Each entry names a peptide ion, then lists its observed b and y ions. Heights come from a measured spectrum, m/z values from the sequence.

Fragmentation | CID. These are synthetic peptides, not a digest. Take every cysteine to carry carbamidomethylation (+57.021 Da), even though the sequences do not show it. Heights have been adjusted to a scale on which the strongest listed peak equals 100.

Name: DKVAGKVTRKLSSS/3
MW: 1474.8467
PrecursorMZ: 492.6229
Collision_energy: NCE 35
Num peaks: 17
244.1292 10 b2
343.1976 10 b3
414.2347 4 b4
439.2587 3 y8^2+
471.2562 3 b5
478.2878 4 b9^2+
521.2930 3 y5
531.8170 12 y10^2+
542.3353 2 b10^2+
567.3355 68 y11^2+
599.3511 9 b6
616.8697 100 y12^2+
642.3933 3 b12^2+
677.3940 2 y6
685.9094 4 b13^2+
778.4418 2 y7
877.5101 2 y8

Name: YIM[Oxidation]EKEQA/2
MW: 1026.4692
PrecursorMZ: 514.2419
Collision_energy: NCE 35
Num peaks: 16
218.1135 2 y2
277.1547 29 b2
347.1561 2 y3
376.1682 10 y6^2+
405.6888 3 b6^2+
424.1901 29 b3
432.7102 15 y7^2+
469.7180 52 b7^2+
475.2511 9 y4
553.2327 6 b4
604.2937 24 y5
681.3276 3 b5
751.3291 100 y6
810.3702 7 b6
864.4131 2 y7
938.4288 1 b7

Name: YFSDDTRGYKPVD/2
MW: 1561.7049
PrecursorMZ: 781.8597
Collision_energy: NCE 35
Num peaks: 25
311.1390 10 b2
330.1660 25 y3
458.2609 12 y4
468.2509 10 y8^2+
513.1980 12 b4
525.7643 10 y9^2+
553.2329 2 b9^2+
583.2778 8 y10^2+
617.2804 10 b10^2+
621.3243 23 y5
626.7938 19 y11^2+
628.2249 15 b5
665.8068 13 b11^2+
678.3457 15 y6
700.3281 10 y12^2+
715.3409 96 b12^2+
729.2726 15 b6
834.4468 2 y7
885.3737 10 b7
935.4945 31 y8
942.3952 2 b8
1050.5215 50 y9
1105.4585 19 b9
1233.5535 100 b10
1252.5804 13 y11

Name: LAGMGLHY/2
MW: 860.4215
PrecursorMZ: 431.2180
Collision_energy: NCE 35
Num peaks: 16
182.0812 10 y1
185.1284 36 b2
242.1499 5 b3
245.1264 7 y4^2+
310.6467 2 y5^2+
319.1401 5 y2
339.1574 2 y6^2+
340.6811 8 b7^2+
373.1904 7 b4
374.6760 3 y7^2+
489.2456 20 y4
543.2960 2 b6
620.2861 4 y5
677.3076 100 y6
680.3549 7 b7
748.3447 14 y7

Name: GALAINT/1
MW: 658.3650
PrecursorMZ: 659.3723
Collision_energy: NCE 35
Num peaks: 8
234.1084 1 y2
242.1499 8 b3
313.1870 43 b4
347.1925 7 y3
418.2296 4 y4
426.2711 100 b5
531.3137 7 y5
540.3140 37 b6

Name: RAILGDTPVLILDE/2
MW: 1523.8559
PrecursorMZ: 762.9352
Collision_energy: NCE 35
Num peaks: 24
263.0874 8 y2
341.2296 3 b3
376.1714 29 y3
454.3136 5 b4
462.2691 2 b9^2+
489.2555 13 y4
511.3351 2 b5
518.8111 35 b10^2+
575.3531 95 b11^2+
602.3396 16 y5
626.3621 8 b6
631.8952 56 b12^2+
689.4086 55 b13^2+
701.4080 2 y6
727.4097 21 b7
798.4608 15 y7
899.5084 5 y8
923.5309 31 b9
1036.6150 47 b10
1071.5569 5 y10
1149.6990 100 b11
1184.6409 3 y11
1262.7831 13 b12
1377.8101 1 b13